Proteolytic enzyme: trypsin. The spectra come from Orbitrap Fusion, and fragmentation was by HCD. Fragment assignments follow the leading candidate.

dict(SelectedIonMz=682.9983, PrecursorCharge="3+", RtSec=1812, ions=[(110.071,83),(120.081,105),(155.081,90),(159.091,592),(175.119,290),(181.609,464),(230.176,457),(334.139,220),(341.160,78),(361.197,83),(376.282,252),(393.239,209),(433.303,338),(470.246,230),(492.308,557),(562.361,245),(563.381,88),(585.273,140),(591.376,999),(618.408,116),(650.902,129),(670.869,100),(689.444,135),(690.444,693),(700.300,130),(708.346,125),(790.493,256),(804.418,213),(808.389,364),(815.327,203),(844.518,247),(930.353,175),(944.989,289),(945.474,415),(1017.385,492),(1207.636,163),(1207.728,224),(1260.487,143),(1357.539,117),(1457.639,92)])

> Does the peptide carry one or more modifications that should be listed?
Yes. To report: a TMT 6/10/11-plex tag on the N-terminus.

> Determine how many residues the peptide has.
Length: 16 residues.

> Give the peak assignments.
y1 (175.119), y4 (470.246), y5 (585.273), y6 (700.300), y7 (815.327), y8 (930.353), y9 (1017.385), y11 (1260.487), y12 (1357.539), b3 (591.376), b4 (690.444), b6 (844.518), a3 (563.381), int(PG) (155.081), int(PGW) (341.160), H immonium (110.071), W immonium (159.091)

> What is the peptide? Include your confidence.
(+229.16)-YVVVPGWSDDDDSAHR, 99%

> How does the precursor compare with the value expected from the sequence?
Theory gives m/z 682.9955; the error is then +4.1 ppm.

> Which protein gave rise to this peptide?
Pyruvate formate-lyase 1-activating enzyme (pflA, P0A9N6), residues 168 to 183.

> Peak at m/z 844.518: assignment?
That's b6 at m/z 844.518, in other words the first 6 residues (YVVVPG), charge 1+.